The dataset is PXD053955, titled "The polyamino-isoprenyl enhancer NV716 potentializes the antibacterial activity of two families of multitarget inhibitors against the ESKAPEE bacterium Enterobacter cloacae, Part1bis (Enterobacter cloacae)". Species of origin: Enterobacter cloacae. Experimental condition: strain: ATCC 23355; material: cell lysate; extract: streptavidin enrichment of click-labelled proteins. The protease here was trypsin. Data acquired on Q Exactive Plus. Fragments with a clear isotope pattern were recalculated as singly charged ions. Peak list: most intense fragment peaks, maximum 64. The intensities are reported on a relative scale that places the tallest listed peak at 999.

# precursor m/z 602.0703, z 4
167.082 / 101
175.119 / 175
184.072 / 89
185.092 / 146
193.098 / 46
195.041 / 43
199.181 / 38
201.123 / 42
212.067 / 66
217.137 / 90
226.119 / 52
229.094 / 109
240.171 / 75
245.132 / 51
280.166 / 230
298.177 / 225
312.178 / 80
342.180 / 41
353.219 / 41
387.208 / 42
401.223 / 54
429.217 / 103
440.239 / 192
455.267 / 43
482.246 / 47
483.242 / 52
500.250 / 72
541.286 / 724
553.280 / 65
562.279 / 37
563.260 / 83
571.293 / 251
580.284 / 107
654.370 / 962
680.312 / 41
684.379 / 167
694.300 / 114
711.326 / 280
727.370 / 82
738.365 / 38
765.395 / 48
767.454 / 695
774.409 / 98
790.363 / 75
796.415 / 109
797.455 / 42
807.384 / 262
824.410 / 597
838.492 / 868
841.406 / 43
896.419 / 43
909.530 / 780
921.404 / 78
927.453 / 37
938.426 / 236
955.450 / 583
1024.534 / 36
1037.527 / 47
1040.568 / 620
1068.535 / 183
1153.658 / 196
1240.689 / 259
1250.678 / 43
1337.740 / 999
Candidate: NNITHMLMLPSLMAAIITQHR, 0.99
Molecular formula: C104H177N31O28S3; Mass error: -0.9 ppm; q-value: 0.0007; Measured neutral mass: 2404.252 Da; Residues the ladder does not order: T4-H5
Explained peaks: 167.082 -> internal PS-H2O; 175.119 -> y1; 185.092 -> internal PS; 201.123 -> internal SL; 212.067 -> b2-NH3; 217.137 -> internal ML-CO; 229.094 -> b2; 245.132 -> internal ML; 280.166 -> y7+++; 298.177 -> internal LPS; 312.178 -> y2; 342.180 -> b3; 387.208 -> internal LMAA; 429.217 -> internal MLPS; 440.239 -> y3; 455.267 -> y8++; 483.242 -> internal ITHM; 541.286 -> y4; 562.279 -> b5-H2O; 563.260 -> b5-NH3; 571.293 -> internal PSLMAA; 580.284 -> b5; 654.370 -> y5; 694.300 -> b6-NH3; 711.326 -> b6; 767.454 -> y6; 796.415 -> a7; 807.384 -> b7-NH3; 824.410 -> b7; 838.492 -> y7; 909.530 -> y8; 927.453 -> a8; 938.426 -> b8-NH3; 955.450 -> b8; 1040.568 -> y9; 1068.535 -> b9; 1153.658 -> y10; 1240.689 -> y11; 1337.740 -> y12